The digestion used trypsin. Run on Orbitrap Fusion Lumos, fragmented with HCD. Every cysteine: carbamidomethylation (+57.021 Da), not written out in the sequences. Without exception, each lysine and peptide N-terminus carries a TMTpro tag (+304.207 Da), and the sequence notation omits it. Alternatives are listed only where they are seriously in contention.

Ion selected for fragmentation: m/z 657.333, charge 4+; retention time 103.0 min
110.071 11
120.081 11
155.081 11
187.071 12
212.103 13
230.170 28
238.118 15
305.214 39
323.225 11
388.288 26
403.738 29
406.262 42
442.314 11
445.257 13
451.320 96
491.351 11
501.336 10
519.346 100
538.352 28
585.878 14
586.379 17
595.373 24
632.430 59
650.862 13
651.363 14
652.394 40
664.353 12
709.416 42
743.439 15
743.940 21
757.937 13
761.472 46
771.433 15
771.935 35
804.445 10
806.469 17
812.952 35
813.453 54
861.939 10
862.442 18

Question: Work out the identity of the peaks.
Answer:
155.081 → internal PG
212.103 → internal PGG
305.214 → tag ion
403.738 → y6++
406.262 → b1+
445.257 → y7-H3PO4++
451.320 → y1+
491.351 → a2+
501.336 → b2-H2O+
519.346 → b2+
538.352 → y2+
595.373 → y3+
632.430 → b3+
650.862 → b9-H3PO4++
651.363 → b9-H3PO4++ isotope
652.394 → y4+
709.416 → y5+
761.472 → b4+
771.433 → b11-H3PO4++
806.469 → y6+
861.939 → b12-H3PO4++
862.442 → b12-H3PO4++ isotope

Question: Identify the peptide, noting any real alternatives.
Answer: TLLEAENS[Phospho]RLQT[Phospho]PGGGSK [very high]

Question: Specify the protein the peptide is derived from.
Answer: Nestin (NES, P48681), residues 304 to 321.

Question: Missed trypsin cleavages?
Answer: n = 1; after R9.

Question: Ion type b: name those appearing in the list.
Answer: b1, b2, b3 and b4.

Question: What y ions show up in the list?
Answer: y1, y2, y3, y4, y5 and y6.